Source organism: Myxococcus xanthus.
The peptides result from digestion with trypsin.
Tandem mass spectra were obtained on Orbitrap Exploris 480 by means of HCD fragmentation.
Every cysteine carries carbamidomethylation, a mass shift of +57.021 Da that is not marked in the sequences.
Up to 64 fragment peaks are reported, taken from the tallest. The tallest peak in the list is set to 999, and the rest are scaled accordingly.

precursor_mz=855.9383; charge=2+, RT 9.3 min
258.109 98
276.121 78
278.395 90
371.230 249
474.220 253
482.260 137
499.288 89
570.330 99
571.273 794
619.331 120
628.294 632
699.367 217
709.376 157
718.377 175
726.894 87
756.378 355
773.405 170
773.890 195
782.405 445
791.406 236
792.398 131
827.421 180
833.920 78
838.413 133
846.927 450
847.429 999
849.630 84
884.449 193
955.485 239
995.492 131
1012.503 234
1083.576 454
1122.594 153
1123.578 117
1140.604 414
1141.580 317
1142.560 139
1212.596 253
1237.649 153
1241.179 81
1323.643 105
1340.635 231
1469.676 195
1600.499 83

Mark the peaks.
y2 +QE = 276.121; y4 +PT = 474.220; y5 +P = 571.273; y6 +G = 628.294; y7 +K = 756.378; y8 +Q = 884.449; y9 +Q = 1012.503; y11 +AE = 1212.596; y12 +Q = 1340.635; y13 +E = 1469.676; b3 +KLE = 371.230; b4 +Q = 499.288; b5 +A = 570.330; b6 +E = 699.367; b7 +Q = 827.421; b8 +Q = 955.485; b9 +K = 1083.576; b10 +G = 1140.604; b11 +P = 1237.649; b11^2+ = 619.331; b13^2+ +PT = 718.377; b14^2+ +Q = 782.405; y2-H2O = 258.109; y9-NH3 = 995.492; y12-NH3 = 1323.643; b4-NH3 = 482.260; b10-H2O = 1122.594; b10-NH3 = 1123.578; b13-H2O^2+ = 709.376; b14-H2O^2+ = 773.405; b14-NH3^2+ = 773.890; p-H2O^2+ = 846.927; p-NH3^2+ = 847.429

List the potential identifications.
KLEQAEQQKGPPTQE
Estimated probability: 99%

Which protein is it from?
Transcriptional regulator (MXAN_5814, Q1D072), residues 211 to 225.

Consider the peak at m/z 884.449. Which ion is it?
Assignment for m/z 884.449: y8, i.e. the last 8 residues (QKGPPTQE), charge 1+.

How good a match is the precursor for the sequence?
The deviation from the calculated m/z of 855.9365 is +2.1 ppm.